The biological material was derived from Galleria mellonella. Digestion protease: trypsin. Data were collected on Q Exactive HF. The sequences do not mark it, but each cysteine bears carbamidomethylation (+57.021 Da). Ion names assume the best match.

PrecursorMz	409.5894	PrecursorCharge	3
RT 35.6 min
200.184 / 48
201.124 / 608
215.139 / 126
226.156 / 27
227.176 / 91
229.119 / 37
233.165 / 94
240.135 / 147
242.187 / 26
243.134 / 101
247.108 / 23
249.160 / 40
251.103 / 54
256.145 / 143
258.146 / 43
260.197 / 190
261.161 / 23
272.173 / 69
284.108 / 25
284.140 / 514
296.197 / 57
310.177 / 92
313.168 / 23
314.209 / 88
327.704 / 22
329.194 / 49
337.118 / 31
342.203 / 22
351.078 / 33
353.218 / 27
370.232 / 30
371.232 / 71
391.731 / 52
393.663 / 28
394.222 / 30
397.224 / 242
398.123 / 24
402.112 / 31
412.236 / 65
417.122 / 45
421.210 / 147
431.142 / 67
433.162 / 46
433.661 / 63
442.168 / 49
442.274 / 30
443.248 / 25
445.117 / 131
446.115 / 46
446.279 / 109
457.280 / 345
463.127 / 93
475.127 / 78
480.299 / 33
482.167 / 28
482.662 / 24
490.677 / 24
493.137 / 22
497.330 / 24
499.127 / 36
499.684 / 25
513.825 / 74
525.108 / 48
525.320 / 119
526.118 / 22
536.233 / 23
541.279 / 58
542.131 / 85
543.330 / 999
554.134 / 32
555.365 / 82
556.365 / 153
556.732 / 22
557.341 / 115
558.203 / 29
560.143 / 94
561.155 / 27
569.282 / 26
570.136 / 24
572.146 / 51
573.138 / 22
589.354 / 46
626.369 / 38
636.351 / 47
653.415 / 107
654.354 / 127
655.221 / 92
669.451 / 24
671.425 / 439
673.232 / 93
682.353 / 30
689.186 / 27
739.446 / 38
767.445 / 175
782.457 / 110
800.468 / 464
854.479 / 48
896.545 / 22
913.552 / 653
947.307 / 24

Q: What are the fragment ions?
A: {"543.33": "y(4)", "913.55": "y(7)", "201.12": "b(2)", "284.14": "internal-PW", "800.47": "y(6)", "671.43": "y(5)", "457.28": "y(7)++", "397.22": "internal-PWI", "260.20": "y(2)", "240.14": "internal-EK-H2O", "256.15": "internal-PW-CO", "215.14": "internal-LE-CO", "525.32": "y(4)-H2O", "557.34": "y(9)++", "782.46": "y(6)-H2O", "446.28": "y(3)", "243.13": "internal-LE", "227.18": "internal-IL", "314.21": "b(3)", "513.83": "y(8)++", "371.23": "internal-LEK", "412.24": "internal-KPW", "541.28": "internal-EKPW", "296.20": "b(3)-H2O", "391.73": "y(6)-H2O++", "258.15": "internal-EK", "353.22": "internal-LEK-H2O", "226.16": "internal-KP", "242.19": "y(2)-H2O", "443.25": "internal-SILE", "327.70": "y(5)-NH3++"}

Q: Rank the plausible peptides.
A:
1. ISILEKPWIK	confident, 99%

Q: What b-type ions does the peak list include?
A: b2 and b3.

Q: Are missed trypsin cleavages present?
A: None present.

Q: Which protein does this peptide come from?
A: LOW QUALITY PROTEIN: uncharacterized protein LOC113519879 (LOC113519879, A0ABM3MZ11), residues 255 to 264.

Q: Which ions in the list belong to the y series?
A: y2, y3, y4, y5, y6, y7, y8 and y9.